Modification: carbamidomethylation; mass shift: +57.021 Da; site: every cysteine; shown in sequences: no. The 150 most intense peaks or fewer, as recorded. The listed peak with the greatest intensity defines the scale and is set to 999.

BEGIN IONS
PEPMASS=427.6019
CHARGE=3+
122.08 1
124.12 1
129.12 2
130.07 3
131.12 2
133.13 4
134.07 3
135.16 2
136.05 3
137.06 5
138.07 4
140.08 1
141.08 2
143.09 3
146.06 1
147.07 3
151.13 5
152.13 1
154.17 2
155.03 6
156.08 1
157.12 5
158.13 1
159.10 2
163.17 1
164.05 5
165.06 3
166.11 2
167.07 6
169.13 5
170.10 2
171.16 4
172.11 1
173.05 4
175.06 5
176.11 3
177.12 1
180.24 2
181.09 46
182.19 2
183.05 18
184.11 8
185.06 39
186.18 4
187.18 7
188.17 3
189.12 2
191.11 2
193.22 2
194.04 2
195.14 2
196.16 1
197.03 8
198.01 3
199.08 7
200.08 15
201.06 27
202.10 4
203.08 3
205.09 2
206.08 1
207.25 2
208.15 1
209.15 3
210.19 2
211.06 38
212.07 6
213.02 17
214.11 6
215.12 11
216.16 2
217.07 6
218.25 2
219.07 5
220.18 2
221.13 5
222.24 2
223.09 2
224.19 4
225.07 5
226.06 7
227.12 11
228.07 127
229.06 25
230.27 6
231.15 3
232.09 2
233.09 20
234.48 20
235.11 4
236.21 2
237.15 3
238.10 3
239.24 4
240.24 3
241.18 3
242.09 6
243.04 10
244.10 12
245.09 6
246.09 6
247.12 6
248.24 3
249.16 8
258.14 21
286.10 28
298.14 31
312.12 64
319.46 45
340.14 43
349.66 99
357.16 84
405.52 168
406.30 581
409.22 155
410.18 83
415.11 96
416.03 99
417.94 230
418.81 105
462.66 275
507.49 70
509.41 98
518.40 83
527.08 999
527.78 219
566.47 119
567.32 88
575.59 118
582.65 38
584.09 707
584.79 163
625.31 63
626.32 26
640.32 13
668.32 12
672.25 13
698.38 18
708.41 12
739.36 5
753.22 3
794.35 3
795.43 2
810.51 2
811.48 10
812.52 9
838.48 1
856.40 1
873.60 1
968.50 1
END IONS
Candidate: INEILSNALK(+4)R(+6)
Certainty: 99%
Next best: none found
Modifications: a SILAC label on K10 and a heavy SILAC label on R11
Formula: C49[13C]6H95[2H]4N17O17
Mass error: -1.4 ppm
Backbone bonds with an ion: 6 of 10
Protein match: Heterogeneous nuclear ribonucleoprotein M (HNRNPM, P52272)
Residues: 372-382
Organism: Homo sapiens
Measured neutral mass: 1279.784 Da
Peaks accounted for: y1+ (181.09), y6++ (349.66), y7++ (406.30), y8++ (462.66), y9++ (527.08), y10++ (584.09), b2+ (228.07), b3+ (357.16), y3-NH3+ (409.22), y9-H2O++ (518.40), y10-H2O++ (575.59), b2-NH3+ (211.06), b3-NH3+ (340.14)

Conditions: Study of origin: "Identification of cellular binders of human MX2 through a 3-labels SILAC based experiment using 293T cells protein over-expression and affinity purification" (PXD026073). Sample origin: Homo sapiens. SILAC-labelled 293T cells transfected with tagged constructs; streptavidin affinity purification; pooled samples on SDS-PAGE, in-gel trypsin digestion; nanoLC C18 reversed phase, Orbitrap Velos Pro, data-dependent Top20 CID. Sample details: strain: 293T; material: cell lysate; extract: streptavidin affinity purification. The protein sample was treated with trypsin for digestion. Instrument for these spectra: LTQ Orbitrap Velos. Fragment masses are of low resolution, good to about 0.5 m/z.